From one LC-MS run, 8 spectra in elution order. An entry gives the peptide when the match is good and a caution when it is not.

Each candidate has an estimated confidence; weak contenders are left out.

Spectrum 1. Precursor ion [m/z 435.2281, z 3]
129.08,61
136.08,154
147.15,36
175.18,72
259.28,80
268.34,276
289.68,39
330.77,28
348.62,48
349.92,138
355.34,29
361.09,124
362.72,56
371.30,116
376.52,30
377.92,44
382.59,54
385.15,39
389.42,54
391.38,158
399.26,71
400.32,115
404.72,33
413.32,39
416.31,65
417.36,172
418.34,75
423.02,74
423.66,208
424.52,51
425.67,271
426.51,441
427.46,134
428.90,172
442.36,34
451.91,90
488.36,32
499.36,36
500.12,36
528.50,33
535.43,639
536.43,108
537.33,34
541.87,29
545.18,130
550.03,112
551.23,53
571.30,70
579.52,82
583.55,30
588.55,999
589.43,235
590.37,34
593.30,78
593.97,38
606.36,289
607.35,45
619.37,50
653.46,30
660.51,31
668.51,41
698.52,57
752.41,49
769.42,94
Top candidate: KSGEGFYPYKK (confidence 99%)
PTMs: none | Intensity explained: 47% | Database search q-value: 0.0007
Peak labels:
129.08,61 = unassigned
136.08,154 = imm(Y)
147.15,36 = y1
175.18,72 = unassigned
259.28,80 = unassigned
268.34,276 = y4 2+
289.68,39 = unassigned
330.77,28 = unassigned
348.62,48 = unassigned
349.92,138 = y5 2+
355.34,29 = unassigned
361.09,124 = unassigned
362.72,56 = unassigned
371.30,116 = unassigned
376.52,30 = unassigned
377.92,44 = unassigned
382.59,54 = unassigned
385.15,39 = unassigned
389.42,54 = unassigned
391.38,158 = unassigned
399.26,71 = unassigned
400.32,115 = unassigned
404.72,33 = unassigned
413.32,39 = unassigned
416.31,65 = unassigned
417.36,172 = unassigned
418.34,75 = unassigned
423.02,74 = unassigned
423.66,208 = y6 2+
424.52,51 = unassigned
425.67,271 = unassigned
426.51,441 = unassigned
427.46,134 = unassigned
428.90,172 = unassigned
442.36,34 = unassigned
451.91,90 = y7 2+
488.36,32 = unassigned
499.36,36 = unassigned
500.12,36 = unassigned
528.50,33 = unassigned
535.43,639 = y4
536.43,108 = y4 isotope
537.33,34 = unassigned
541.87,29 = unassigned
545.18,130 = y9 2+
550.03,112 = unassigned
551.23,53 = unassigned
571.30,70 = unassigned
579.52,82 = b10 2+ or y10-H2O 2+
583.55,30 = unassigned
588.55,999 = y10 2+
589.43,235 = unassigned
590.37,34 = unassigned
593.30,78 = unassigned
593.97,38 = unassigned
606.36,289 = b6
607.35,45 = b6 isotope
619.37,50 = unassigned
653.46,30 = unassigned
660.51,31 = unassigned
668.51,41 = unassigned
698.52,57 = y5
752.41,49 = unassigned
769.42,94 = b7

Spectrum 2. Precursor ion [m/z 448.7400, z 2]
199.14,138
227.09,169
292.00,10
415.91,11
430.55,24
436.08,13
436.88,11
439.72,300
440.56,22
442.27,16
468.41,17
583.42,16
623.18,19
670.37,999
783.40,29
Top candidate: IISDYSAK (confidence 50%) / ILSDYSAK (confidence 50%)
Mass alone cannot separate the I and L versions.
Peak labels for the first candidate:
199.14,138 = a2
227.09,169 = b2
292.00,10 = unassigned
415.91,11 = unassigned
430.55,24 = unassigned
436.08,13 = unassigned
436.88,11 = unassigned
439.72,300 = precursor-H2O 2+
440.56,22 = unassigned
442.27,16 = unassigned
468.41,17 = unassigned
583.42,16 = unassigned
623.18,19 = unassigned
670.37,999 = y6
783.40,29 = y7

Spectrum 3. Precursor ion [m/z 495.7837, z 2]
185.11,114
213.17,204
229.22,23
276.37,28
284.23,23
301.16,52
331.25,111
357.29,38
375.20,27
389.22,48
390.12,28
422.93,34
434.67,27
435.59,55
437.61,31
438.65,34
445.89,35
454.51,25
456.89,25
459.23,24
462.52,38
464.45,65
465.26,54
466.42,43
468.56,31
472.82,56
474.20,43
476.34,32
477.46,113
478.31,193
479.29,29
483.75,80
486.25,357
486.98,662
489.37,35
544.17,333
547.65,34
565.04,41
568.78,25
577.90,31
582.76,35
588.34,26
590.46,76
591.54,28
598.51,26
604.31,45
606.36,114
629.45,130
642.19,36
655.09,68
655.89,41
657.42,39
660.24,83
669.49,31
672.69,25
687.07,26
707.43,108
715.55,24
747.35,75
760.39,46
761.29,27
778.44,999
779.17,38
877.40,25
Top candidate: LVATQFSPK (confidence 99%)
PTMs: none | Intensity explained: 51% | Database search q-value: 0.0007 | Taxon: Magallana gigas
Peak labels:
185.11,114 = a2
213.17,204 = b2
229.22,23 = unassigned
276.37,28 = unassigned
284.23,23 = b3
301.16,52 = unassigned
331.25,111 = y3
357.29,38 = a4
375.20,27 = unassigned
389.22,48 = unassigned
390.12,28 = unassigned
422.93,34 = unassigned
434.67,27 = unassigned
435.59,55 = unassigned
437.61,31 = unassigned
438.65,34 = unassigned
445.89,35 = unassigned
454.51,25 = unassigned
456.89,25 = unassigned
459.23,24 = unassigned
462.52,38 = unassigned
464.45,65 = unassigned
465.26,54 = unassigned
466.42,43 = unassigned
468.56,31 = unassigned
472.82,56 = unassigned
474.20,43 = unassigned
476.34,32 = unassigned
477.46,113 = unassigned
478.31,193 = y4
479.29,29 = y4 isotope
483.75,80 = unassigned
486.25,357 = unassigned
486.98,662 = precursor-H2O 2+
489.37,35 = unassigned
544.17,333 = unassigned
547.65,34 = unassigned
565.04,41 = unassigned
568.78,25 = unassigned
577.90,31 = unassigned
582.76,35 = unassigned
588.34,26 = y5-H2O
590.46,76 = unassigned
591.54,28 = unassigned
598.51,26 = unassigned
604.31,45 = unassigned
606.36,114 = y5
629.45,130 = unassigned
642.19,36 = unassigned
655.09,68 = unassigned
655.89,41 = unassigned
657.42,39 = unassigned
660.24,83 = unassigned
669.49,31 = unassigned
672.69,25 = unassigned
687.07,26 = unassigned
707.43,108 = y6
715.55,24 = unassigned
747.35,75 = b7
760.39,46 = y7-H2O
761.29,27 = y7-H2O isotope
778.44,999 = y7
779.17,38 = unassigned
877.40,25 = unassigned

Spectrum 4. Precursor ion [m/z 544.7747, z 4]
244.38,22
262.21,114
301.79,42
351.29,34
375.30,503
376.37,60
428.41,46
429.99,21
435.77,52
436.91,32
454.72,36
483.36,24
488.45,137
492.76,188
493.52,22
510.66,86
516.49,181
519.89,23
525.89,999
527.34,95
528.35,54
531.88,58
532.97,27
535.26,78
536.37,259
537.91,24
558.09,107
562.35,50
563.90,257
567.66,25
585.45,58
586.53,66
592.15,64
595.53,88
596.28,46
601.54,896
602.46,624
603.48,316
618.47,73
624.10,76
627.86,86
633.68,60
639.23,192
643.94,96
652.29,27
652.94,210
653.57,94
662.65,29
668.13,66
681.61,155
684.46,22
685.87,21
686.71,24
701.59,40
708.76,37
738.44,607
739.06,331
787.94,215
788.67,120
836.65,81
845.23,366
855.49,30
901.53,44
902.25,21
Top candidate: MVGHKPHGDDMVGNVNILSR (confidence 99%)
PTMs: none | Intensity explained: 56% | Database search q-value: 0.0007 | Taxon: Magallana gigas
Peak labels:
244.38,22 = unassigned
262.21,114 = y2
301.79,42 = unassigned
351.29,34 = unassigned
375.30,503 = y3
376.37,60 = y3 isotope
428.41,46 = unassigned
429.99,21 = unassigned
435.77,52 = unassigned
436.91,32 = unassigned
454.72,36 = unassigned
483.36,24 = unassigned
488.45,137 = y4
492.76,188 = b14 3+
493.52,22 = unassigned
510.66,86 = unassigned
516.49,181 = unassigned
519.89,23 = unassigned
525.89,999 = b15 3+
527.34,95 = unassigned
528.35,54 = unassigned
531.88,58 = unassigned
532.97,27 = unassigned
535.26,78 = unassigned
536.37,259 = unassigned
537.91,24 = b10 2+
558.09,107 = unassigned
562.35,50 = unassigned
563.90,257 = b16 3+
567.66,25 = unassigned
585.45,58 = unassigned
586.53,66 = unassigned
592.15,64 = unassigned
595.53,88 = unassigned
596.28,46 = unassigned
601.54,896 = b17 3+
602.46,624 = unassigned
603.48,316 = unassigned
618.47,73 = unassigned
624.10,76 = unassigned
627.86,86 = unassigned
633.68,60 = unassigned
639.23,192 = b18 3+
643.94,96 = unassigned
652.29,27 = unassigned
652.94,210 = b12 2+
653.57,94 = unassigned
662.65,29 = unassigned
668.13,66 = unassigned
681.61,155 = b13 2+
684.46,22 = unassigned
685.87,21 = unassigned
686.71,24 = unassigned
701.59,40 = y6
708.76,37 = unassigned
738.44,607 = b14 2+
739.06,331 = unassigned
787.94,215 = b15 2+
788.67,120 = unassigned
836.65,81 = unassigned
845.23,366 = b16 2+
855.49,30 = unassigned
901.53,44 = b17 2+
902.25,21 = unassigned

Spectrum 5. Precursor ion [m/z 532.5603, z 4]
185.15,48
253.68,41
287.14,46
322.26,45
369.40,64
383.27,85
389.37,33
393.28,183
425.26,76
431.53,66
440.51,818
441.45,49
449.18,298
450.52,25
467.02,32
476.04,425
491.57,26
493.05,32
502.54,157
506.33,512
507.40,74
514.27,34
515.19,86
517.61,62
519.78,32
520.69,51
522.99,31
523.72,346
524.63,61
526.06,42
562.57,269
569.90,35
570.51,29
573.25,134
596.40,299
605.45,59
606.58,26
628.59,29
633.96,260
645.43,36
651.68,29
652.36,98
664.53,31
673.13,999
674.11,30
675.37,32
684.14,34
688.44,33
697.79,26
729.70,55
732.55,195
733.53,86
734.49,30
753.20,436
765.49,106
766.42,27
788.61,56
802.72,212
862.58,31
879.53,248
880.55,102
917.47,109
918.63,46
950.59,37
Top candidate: EVLTVKIPEKQQEVIAFR (confidence 99%)
PTMs: none | Intensity explained: 45% | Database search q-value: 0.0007
Peak labels:
185.15,48 = unassigned
253.68,41 = unassigned
287.14,46 = unassigned
322.26,45 = y2
369.40,64 = unassigned
383.27,85 = unassigned
389.37,33 = unassigned
393.28,183 = y3
425.26,76 = b4-H2O
431.53,66 = unassigned
440.51,818 = unassigned
441.45,49 = unassigned
449.18,298 = y11 3+
450.52,25 = unassigned
467.02,32 = unassigned
476.04,425 = unassigned
491.57,26 = unassigned
493.05,32 = unassigned
502.54,157 = unassigned
506.33,512 = y4
507.40,74 = y4 isotope
514.27,34 = unassigned
515.19,86 = unassigned
517.61,62 = unassigned
519.78,32 = unassigned
520.69,51 = unassigned
522.99,31 = unassigned
523.72,346 = unassigned
524.63,61 = unassigned
526.06,42 = unassigned
562.57,269 = y14 3+
569.90,35 = unassigned
570.51,29 = unassigned
573.25,134 = unassigned
596.40,299 = y15 3+
605.45,59 = y5
606.58,26 = y5 isotope
628.59,29 = unassigned
633.96,260 = unassigned
645.43,36 = unassigned
651.68,29 = unassigned
652.36,98 = b6-H2O
664.53,31 = unassigned
673.13,999 = y11 2+
674.11,30 = unassigned
675.37,32 = unassigned
684.14,34 = unassigned
688.44,33 = unassigned
697.79,26 = unassigned
729.70,55 = unassigned
732.55,195 = unassigned
733.53,86 = unassigned
734.49,30 = unassigned
753.20,436 = b13-H2O 2+
765.49,106 = b7-H2O
766.42,27 = unassigned
788.61,56 = unassigned
802.72,212 = b14-H2O 2+
862.58,31 = unassigned
879.53,248 = unassigned
880.55,102 = unassigned
917.47,109 = unassigned
918.63,46 = unassigned
950.59,37 = unassigned

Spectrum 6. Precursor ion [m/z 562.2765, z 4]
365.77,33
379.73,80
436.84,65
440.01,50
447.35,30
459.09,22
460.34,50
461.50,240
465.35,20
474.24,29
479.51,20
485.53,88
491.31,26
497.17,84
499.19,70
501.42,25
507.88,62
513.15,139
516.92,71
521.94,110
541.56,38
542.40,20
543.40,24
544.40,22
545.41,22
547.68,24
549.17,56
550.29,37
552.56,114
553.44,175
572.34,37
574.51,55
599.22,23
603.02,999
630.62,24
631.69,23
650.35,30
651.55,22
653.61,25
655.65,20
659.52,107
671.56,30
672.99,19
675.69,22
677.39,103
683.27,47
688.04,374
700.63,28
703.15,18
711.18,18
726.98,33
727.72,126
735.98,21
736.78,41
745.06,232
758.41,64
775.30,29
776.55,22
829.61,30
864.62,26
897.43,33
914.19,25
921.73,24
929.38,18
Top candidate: AKWDAWNGLGDISQDDAKQK (confidence 99%)
PTMs: none | Intensity explained: 44% | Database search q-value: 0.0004
Peak labels:
365.77,33 = unassigned
379.73,80 = unassigned
436.84,65 = unassigned
440.01,50 = unassigned
447.35,30 = unassigned
459.09,22 = unassigned
460.34,50 = unassigned
461.50,240 = unassigned
465.35,20 = unassigned
474.24,29 = y4
479.51,20 = unassigned
485.53,88 = unassigned
491.31,26 = unassigned
497.17,84 = y14 3+
499.19,70 = unassigned
501.42,25 = unassigned
507.88,62 = unassigned
513.15,139 = unassigned
516.92,71 = unassigned
521.94,110 = b9 2+
541.56,38 = unassigned
542.40,20 = unassigned
543.40,24 = unassigned
544.40,22 = unassigned
545.41,22 = unassigned
547.68,24 = unassigned
549.17,56 = unassigned
550.29,37 = unassigned
552.56,114 = unassigned
553.44,175 = unassigned
572.34,37 = unassigned
574.51,55 = unassigned
599.22,23 = unassigned
603.02,999 = y11 2+
630.62,24 = unassigned
631.69,23 = unassigned
650.35,30 = unassigned
651.55,22 = unassigned
653.61,25 = unassigned
655.65,20 = unassigned
659.52,107 = y12 2+
671.56,30 = unassigned
672.99,19 = unassigned
675.69,22 = unassigned
677.39,103 = unassigned
683.27,47 = unassigned
688.04,374 = y13 2+
700.63,28 = unassigned
703.15,18 = unassigned
711.18,18 = unassigned
726.98,33 = unassigned
727.72,126 = unassigned
735.98,21 = unassigned
736.78,41 = unassigned
745.06,232 = y14 2+
758.41,64 = b6
775.30,29 = unassigned
776.55,22 = unassigned
829.61,30 = unassigned
864.62,26 = unassigned
897.43,33 = unassigned
914.19,25 = unassigned
921.73,24 = unassigned
929.38,18 = b8

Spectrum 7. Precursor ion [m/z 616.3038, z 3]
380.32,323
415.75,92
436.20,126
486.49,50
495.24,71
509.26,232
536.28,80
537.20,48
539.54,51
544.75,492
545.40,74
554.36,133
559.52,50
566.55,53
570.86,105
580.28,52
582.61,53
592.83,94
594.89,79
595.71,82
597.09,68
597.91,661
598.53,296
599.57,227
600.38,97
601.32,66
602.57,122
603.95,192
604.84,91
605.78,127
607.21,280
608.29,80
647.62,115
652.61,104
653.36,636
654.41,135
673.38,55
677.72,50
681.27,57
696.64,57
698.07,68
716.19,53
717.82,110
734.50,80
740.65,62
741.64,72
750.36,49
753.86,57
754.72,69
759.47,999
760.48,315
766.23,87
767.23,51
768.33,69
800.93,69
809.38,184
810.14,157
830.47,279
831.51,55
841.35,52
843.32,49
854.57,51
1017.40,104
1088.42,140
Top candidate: NDPQVVSNYAPWTVEK (confidence 99%)
PTMs: none | Intensity explained: 54% | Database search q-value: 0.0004
Peak labels:
380.32,323 = y6 2+
415.75,92 = y7 2+
436.20,126 = unassigned
486.49,50 = unassigned
495.24,71 = unassigned
509.26,232 = b9 2+
536.28,80 = unassigned
537.20,48 = unassigned
539.54,51 = unassigned
544.75,492 = b10 2+
545.40,74 = unassigned
554.36,133 = b5 or y9 2+
559.52,50 = unassigned
566.55,53 = unassigned
570.86,105 = unassigned
580.28,52 = unassigned
582.61,53 = unassigned
592.83,94 = unassigned
594.89,79 = unassigned
595.71,82 = unassigned
597.09,68 = unassigned
597.91,661 = y10 2+
598.53,296 = unassigned
599.57,227 = unassigned
600.38,97 = unassigned
601.32,66 = unassigned
602.57,122 = unassigned
603.95,192 = unassigned
604.84,91 = unassigned
605.78,127 = unassigned
607.21,280 = unassigned
608.29,80 = unassigned
647.62,115 = y11 2+
652.61,104 = unassigned
653.36,636 = b6
654.41,135 = b6 isotope
673.38,55 = unassigned
677.72,50 = unassigned
681.27,57 = unassigned
696.64,57 = unassigned
698.07,68 = unassigned
716.19,53 = unassigned
717.82,110 = unassigned
734.50,80 = unassigned
740.65,62 = unassigned
741.64,72 = unassigned
750.36,49 = unassigned
753.86,57 = unassigned
754.72,69 = unassigned
759.47,999 = y6
760.48,315 = y6 isotope
766.23,87 = unassigned
767.23,51 = unassigned
768.33,69 = unassigned
800.93,69 = unassigned
809.38,184 = y14 2+
810.14,157 = unassigned
830.47,279 = y7
831.51,55 = y7 isotope
841.35,52 = unassigned
843.32,49 = unassigned
854.57,51 = b8
1017.40,104 = b9
1088.42,140 = b10

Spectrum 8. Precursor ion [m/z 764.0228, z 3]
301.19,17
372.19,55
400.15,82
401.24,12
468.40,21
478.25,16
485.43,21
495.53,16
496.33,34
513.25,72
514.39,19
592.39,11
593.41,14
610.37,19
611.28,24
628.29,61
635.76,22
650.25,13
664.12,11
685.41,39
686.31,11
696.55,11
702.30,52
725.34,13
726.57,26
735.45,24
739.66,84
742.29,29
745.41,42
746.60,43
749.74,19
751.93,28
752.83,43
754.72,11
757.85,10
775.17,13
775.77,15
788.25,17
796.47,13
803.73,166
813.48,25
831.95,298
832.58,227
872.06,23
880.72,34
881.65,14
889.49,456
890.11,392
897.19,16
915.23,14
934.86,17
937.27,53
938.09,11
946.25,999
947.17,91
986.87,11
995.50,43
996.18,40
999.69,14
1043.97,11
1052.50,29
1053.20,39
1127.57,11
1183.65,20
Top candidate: GENVLDGGAPFYDTYETADKK (confidence 90%)
PTMs: none | Intensity explained: 56% | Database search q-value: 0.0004 | Taxon: Magallana gigas
Peak labels:
301.19,17 = unassigned
372.19,55 = unassigned
400.15,82 = b4
401.24,12 = b4 isotope
468.40,21 = unassigned
478.25,16 = unassigned
485.43,21 = unassigned
495.53,16 = unassigned
496.33,34 = unassigned
513.25,72 = b5
514.39,19 = b5 isotope
592.39,11 = unassigned
593.41,14 = unassigned
610.37,19 = unassigned
611.28,24 = unassigned
628.29,61 = b6
635.76,22 = unassigned
650.25,13 = unassigned
664.12,11 = unassigned
685.41,39 = b7
686.31,11 = b7 isotope
696.55,11 = unassigned
702.30,52 = unassigned
725.34,13 = unassigned
726.57,26 = unassigned
735.45,24 = unassigned
739.66,84 = unassigned
742.29,29 = b8
745.41,42 = unassigned
746.60,43 = unassigned
749.74,19 = unassigned
751.93,28 = unassigned
752.83,43 = unassigned
754.72,11 = unassigned
757.85,10 = unassigned
775.17,13 = unassigned
775.77,15 = unassigned
788.25,17 = unassigned
796.47,13 = unassigned
803.73,166 = y14 2+
813.48,25 = b9
831.95,298 = y15 2+
832.58,227 = unassigned
872.06,23 = unassigned
880.72,34 = unassigned
881.65,14 = unassigned
889.49,456 = y16 2+
890.11,392 = unassigned
897.19,16 = unassigned
915.23,14 = unassigned
934.86,17 = unassigned
937.27,53 = unassigned
938.09,11 = unassigned
946.25,999 = y17 2+
947.17,91 = unassigned
986.87,11 = unassigned
995.50,43 = y18 2+
996.18,40 = unassigned
999.69,14 = unassigned
1043.97,11 = unassigned
1052.50,29 = unassigned
1053.20,39 = unassigned
1127.57,11 = unassigned
1183.65,20 = unassigned

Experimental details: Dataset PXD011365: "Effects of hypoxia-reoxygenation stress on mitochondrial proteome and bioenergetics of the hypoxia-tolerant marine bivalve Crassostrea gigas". Derived from Magallana gigas. Sample conditions: material: gill mitochondria. The digestion used trypsin. How were the ions fragmented? By CID. Fragment tolerance: 0.5 m/z.